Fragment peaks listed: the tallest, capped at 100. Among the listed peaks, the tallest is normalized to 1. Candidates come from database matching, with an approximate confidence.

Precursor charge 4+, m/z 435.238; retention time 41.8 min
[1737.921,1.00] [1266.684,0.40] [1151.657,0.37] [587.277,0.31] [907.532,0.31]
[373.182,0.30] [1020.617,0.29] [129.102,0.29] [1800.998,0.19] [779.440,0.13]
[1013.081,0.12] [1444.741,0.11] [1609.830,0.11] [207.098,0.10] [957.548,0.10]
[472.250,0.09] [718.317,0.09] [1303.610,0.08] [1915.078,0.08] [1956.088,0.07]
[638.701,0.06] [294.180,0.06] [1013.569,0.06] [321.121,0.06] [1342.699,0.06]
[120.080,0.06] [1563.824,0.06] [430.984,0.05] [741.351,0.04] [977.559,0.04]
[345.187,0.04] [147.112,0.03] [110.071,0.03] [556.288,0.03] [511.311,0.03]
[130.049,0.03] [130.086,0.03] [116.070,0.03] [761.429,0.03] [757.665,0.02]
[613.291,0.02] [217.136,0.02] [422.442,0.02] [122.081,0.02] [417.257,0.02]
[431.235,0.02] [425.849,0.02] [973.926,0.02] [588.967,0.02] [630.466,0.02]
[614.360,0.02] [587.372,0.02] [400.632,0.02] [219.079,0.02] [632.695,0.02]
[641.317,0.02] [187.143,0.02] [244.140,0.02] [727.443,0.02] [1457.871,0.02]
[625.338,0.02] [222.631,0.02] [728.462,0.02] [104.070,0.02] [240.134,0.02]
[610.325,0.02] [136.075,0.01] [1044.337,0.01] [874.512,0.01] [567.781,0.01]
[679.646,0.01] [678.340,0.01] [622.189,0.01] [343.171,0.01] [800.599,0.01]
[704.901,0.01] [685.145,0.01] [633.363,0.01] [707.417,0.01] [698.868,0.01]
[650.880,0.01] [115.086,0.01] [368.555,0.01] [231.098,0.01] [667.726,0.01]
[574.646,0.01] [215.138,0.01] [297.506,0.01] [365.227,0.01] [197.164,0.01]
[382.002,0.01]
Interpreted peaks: 147.11 (y1); 294.18 (y2); 779.44 (y6); 907.53 (y7); 1020.62 (y8); 1151.66 (y9); 1266.68 (y10); 244.14 (b2); 373.18 (b3); 472.25 (b4); 587.28 (b5); 718.32 (b6); 1444.74 (b12); 129.10 (y1-H2O); 130.09 (y1-NH3); 761.43 (y6-H2O); 625.34 (y10-NH3++); 1563.82 (y13-H2O); 345.19 (a3); 430.98 (parent-NH3++++); 1737.92 (parent); 120.08 (imm. F); 431.24 (parent-NH3++++ M+1)
Candidate peptides:
* RSEVDMLKIRSEFK	secure
Chemical formula: C75H128N22O23S
Monoisotopic mass: 1736.9243 Da
Matched intensity: 66%
Cleavages seen: 9 of 13
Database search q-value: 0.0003
Measured neutral mass: 1736.923 Da
Residues whose order the peaks leave open: R1-S2, I9-E12

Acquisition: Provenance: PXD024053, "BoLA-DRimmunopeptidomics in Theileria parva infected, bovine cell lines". The sample under study is from Bos taurus. There was no protease digestion in this experiment.